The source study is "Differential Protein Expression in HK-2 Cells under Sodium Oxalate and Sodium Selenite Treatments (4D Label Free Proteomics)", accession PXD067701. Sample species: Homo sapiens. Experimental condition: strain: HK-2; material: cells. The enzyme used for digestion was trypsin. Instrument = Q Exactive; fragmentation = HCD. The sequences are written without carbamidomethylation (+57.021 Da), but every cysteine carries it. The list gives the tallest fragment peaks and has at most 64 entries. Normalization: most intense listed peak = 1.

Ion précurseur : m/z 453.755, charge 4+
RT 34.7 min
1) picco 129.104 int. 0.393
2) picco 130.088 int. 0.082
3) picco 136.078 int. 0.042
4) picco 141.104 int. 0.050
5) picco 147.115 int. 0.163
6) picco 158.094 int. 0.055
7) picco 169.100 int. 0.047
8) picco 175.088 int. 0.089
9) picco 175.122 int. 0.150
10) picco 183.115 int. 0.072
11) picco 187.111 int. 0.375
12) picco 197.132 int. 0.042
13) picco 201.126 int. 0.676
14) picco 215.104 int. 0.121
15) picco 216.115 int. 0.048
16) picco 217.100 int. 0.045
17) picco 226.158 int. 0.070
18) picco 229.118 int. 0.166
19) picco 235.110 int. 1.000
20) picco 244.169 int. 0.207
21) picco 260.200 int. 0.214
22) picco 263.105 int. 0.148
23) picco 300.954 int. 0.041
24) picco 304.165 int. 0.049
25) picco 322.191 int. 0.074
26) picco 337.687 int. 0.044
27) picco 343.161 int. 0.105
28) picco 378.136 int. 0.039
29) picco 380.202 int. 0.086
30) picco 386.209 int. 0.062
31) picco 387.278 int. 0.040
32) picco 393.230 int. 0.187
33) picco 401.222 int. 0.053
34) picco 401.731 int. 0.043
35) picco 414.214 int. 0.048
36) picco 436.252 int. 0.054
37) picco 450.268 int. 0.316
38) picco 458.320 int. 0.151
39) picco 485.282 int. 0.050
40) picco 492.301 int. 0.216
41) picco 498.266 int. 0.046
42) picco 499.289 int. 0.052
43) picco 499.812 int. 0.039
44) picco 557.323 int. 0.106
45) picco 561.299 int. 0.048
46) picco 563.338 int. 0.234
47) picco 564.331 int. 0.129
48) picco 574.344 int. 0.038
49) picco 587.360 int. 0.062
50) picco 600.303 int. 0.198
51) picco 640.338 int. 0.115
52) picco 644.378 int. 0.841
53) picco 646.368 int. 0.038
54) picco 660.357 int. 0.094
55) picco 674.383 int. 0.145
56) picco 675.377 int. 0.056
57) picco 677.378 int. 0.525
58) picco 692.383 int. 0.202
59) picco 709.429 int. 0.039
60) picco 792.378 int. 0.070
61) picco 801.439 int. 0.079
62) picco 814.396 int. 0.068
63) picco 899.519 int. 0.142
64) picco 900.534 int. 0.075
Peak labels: 129.104: y1-H2O, 450.268: y8 2+, 260.200: y2, 600.303: b6, 393.230: y7-NH3 2+, 147.115: y1, 674.383: y6, 899.519: y8, 557.323: y10 2+, 380.202: b11 3+, 130.088: y1-NH3, 183.115: b2-NH3, 814.396: b8, 386.209: b4, 485.282: b5, 561.299: y5, 337.687: y6 2+, 401.731: y7 2+, 499.812: y9 2+
Suggested sequence: AKGEVDVDVPKLEGDLK
Confidence in the match: very strong, 99%
Modified residues: none
Molecular formula: C79H134N20O28
Calculated monoisotopic mass: 1810.9676 Da
Matched intensity: 26%
Bonds covered: 11 of 16
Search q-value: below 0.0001
Taxon: Homo sapiens
Order taken from the database: A1-E4, E13-D15